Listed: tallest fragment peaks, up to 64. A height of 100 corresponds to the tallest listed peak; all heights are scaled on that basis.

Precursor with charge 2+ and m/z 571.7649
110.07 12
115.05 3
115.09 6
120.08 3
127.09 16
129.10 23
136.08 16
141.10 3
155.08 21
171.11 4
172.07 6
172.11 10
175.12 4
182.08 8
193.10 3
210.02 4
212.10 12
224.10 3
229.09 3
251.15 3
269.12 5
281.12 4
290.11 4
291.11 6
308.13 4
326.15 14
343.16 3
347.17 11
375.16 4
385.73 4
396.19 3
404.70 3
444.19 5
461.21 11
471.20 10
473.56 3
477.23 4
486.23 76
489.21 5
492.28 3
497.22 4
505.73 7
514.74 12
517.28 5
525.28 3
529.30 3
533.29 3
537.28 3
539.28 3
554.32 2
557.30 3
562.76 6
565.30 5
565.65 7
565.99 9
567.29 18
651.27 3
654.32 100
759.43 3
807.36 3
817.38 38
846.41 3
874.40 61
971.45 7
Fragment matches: [(182.08, "y1"), (567.29, "y5"), (654.32, "y6"), (817.38, "y7"), (874.40, "y8"), (971.45, "y9"), (486.23, "y9++"), (514.74, "y10++"), (115.05, "b2"), (172.07, "b3"), (269.12, "b4"), (326.15, "b5"), (489.21, "b6"), (477.23, "y9-H2O++"), (505.73, "y10-H2O++"), (308.13, "b5-H2O"), (471.20, "b6-H2O"), (461.21, "a6"), (562.76, "precursor-H2O++"), (127.09, "int GP-CO"), (155.08, "int GP"), (212.10, "int GGP"), (375.16, "int GPGY"), (136.08, "immonium Y")]
Hits:
1. GGGPGYSSR(me2)GGY - 85%
2. something else - 15%
Calculated mass: 1141.5152 Da
Error: +0.0 ppm
Matched intensity: 70%
Backbone bonds with an ion: 7 of 11
Protein: Heterogeneous nuclear ribonucleoprotein A3 (HNRNPA3, P51991)
Stretches of unproven order: S8-G11

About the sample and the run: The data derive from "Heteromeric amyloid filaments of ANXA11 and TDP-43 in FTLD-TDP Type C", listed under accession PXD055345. The sample material stems from Homo sapiens. Sample conditions: material: prefrontal cortex, sarkosyl-insoluble filament extract; clinical group: FTLD-TDP type C; extract: sarkosyl-insoluble, chymotrypsin digest; fraction: 4. Proteolysis: chymotrypsin. Tandem mass spectra were obtained on Q Exactive Plus by means of HCD fragmentation.